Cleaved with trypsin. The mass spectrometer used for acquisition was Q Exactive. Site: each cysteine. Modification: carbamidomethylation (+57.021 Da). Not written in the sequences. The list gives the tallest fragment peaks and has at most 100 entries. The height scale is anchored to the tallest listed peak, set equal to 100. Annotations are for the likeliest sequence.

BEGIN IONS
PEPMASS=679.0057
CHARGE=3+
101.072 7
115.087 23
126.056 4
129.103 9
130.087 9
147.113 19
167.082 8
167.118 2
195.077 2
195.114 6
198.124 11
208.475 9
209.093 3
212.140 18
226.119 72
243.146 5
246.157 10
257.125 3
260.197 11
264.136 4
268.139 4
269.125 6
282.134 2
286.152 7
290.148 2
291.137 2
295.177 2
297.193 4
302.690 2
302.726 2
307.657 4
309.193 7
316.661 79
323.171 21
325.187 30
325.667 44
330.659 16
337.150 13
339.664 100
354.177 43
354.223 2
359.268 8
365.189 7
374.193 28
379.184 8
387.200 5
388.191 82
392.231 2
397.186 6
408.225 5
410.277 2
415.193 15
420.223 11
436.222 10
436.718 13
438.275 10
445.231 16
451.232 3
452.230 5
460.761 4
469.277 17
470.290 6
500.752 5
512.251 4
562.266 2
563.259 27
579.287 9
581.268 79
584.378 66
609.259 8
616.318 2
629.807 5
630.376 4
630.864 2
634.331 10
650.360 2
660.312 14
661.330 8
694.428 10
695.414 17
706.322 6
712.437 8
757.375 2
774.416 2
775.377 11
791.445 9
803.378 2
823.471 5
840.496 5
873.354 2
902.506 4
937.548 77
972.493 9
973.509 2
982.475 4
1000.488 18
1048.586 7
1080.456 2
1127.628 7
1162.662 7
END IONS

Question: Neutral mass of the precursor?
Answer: Take the m/z, subtract 1.00728, multiply what remains by 3, and you get 2033.995 Da.

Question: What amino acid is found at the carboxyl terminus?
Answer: K (lysine).

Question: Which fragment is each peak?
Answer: y1 147.113; y2 260.197; y3 359.268; y5 584.378; y6 712.437; y7 840.496; y8 937.548; y8(2+) 469.277; y10 1162.662; b2 286.152; b3 415.193; b4 512.251; b7 873.354; y1-H2O 129.103; y1-NH3 130.087; y6-NH3 695.414; y7-NH3 823.471; y8-NH3(2+) 460.761; y9-NH3 1048.586; b2-H2O 268.139; b2-NH3 269.125; b3-H2O 397.186; b5-H3PO4 581.268; b5-H3PO4(2+) 291.137; b6-H3PO4(2+) 339.664; b7-H3PO4 775.377; b7-H3PO4(2+) 388.191; b8-H3PO4(2+) 436.718; b9-H3PO4 1000.488; b9-H2O 1080.456; b9-H3PO4(2+) 500.752; a3 387.200; internal-PP-CO 167.118; internal-PP 195.114; internal-PQ-CO 198.124; internal-PQ 226.119; internal-QQ 257.125; internal-PPQ 323.171; internal-PQV 325.187; internal-QPQ 354.177; internal-PPPQ 420.223; internal-PQVI 438.275; internal-PQPQ 451.232; internal-PQPQQ 579.287; imm Q 101.072

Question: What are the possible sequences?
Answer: EREPS[+79.9663]PPPQPQQPQVIK
ID confidence: 0.99

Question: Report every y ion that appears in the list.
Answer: y1, y2, y3, y5, y6, y7, y8 and y10.